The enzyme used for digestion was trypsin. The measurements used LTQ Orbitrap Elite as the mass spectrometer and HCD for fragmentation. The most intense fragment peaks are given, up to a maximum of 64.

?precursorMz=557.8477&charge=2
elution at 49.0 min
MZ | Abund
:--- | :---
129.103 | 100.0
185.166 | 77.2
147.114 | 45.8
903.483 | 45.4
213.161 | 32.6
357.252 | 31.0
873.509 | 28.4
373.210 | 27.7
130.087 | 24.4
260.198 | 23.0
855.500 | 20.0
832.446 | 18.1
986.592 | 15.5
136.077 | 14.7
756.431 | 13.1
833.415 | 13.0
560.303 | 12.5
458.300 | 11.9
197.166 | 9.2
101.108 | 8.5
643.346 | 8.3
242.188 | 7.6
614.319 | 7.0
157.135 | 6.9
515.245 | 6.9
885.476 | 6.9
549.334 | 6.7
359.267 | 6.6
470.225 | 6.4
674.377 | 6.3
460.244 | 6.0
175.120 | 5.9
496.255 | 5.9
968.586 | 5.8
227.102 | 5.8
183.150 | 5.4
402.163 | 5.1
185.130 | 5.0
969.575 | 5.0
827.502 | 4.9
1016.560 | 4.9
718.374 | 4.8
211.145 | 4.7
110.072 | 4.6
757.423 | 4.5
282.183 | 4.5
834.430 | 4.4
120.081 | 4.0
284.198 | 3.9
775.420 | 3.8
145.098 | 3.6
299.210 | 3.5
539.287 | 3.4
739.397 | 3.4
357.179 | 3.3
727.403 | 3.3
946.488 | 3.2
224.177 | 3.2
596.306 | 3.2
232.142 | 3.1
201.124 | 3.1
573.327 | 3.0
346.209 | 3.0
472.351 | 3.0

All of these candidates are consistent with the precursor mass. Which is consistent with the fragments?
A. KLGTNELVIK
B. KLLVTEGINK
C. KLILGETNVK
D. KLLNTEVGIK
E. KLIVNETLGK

A, KLGTNELVIK.

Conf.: firm, 99%
Peak identities:
mz,ion
129.103,y1-H2O
147.114,y1
873.509,y8
130.087,y1-NH3
260.198,y2
855.500,b8
986.592,y9
756.431,b7
101.108,a1
643.346,b6
242.188,b2
549.334,prec-NH3++
359.267,y3
968.586,b9
402.163,int. GTNE
969.575,y9-NH3
827.502,a8
282.183,b3-NH3
299.210,b3
739.397,b7-NH3
357.179,int. NEL
224.177,b2-H2O
472.351,y4
Likely co-fragmented peptide: VLAGTTDTPLK (2+, m/z 558.32): b2 213.161, b3 284.198, y3 357.252, y4 458.300, y5 573.327, y6 674.377, y7 775.420, y8 832.446, y9 903.483